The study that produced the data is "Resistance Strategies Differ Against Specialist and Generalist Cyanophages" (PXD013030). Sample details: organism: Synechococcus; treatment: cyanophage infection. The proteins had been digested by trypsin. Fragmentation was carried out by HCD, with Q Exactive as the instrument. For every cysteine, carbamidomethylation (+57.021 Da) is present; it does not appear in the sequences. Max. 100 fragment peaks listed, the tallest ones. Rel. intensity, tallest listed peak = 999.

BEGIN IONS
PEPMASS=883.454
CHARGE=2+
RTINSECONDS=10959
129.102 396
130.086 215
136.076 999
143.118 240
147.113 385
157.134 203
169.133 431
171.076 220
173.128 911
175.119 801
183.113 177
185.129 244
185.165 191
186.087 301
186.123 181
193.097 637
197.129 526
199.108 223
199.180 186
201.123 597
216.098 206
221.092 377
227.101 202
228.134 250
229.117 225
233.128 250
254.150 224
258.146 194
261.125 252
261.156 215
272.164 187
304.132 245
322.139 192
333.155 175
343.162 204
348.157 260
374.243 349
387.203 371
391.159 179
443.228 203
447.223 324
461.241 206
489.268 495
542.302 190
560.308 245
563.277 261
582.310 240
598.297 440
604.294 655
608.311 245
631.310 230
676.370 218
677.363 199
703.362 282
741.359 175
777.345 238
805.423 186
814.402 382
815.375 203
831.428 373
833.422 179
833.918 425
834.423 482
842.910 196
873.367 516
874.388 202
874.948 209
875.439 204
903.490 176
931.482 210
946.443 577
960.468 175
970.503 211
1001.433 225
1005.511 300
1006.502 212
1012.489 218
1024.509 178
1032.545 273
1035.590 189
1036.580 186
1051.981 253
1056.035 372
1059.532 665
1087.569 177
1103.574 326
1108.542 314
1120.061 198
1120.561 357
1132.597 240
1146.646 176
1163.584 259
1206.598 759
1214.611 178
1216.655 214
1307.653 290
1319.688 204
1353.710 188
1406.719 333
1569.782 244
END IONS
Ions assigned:
  147.113 y1
  374.243 y4
  489.268 y5
  604.294 y6
  703.362 y7
  831.428 y8
  946.443 y9
  1059.532 y10
  1206.598 y11
  1319.688 y12
  1406.719 y13
  1569.782 y14
  833.918 y15^2
  197.129 b2
  447.223 b4
  560.308 b5
  129.102 y1-18
  130.086 y1-17
  814.402 y8-17
  542.302 b5-18
  169.133 a2
  874.948 parent-17^2
  228.134 int. GAV
  343.162 int. DQV
  348.157 int. PYS
  461.241 int. PYSL
  608.311 int. PYSLF
  136.076 imm. Y
  834.423 y15^2 M+1
Putative peptide: VPYSLFLDQVN[+0.9840]DGAVK
Confidence: 0.99
Mods: deamidation on N11; Molecular formula: C81H124N18O26; Bond coverage: 13 of 15; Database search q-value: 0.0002; Neutral mass: 1764.893 Da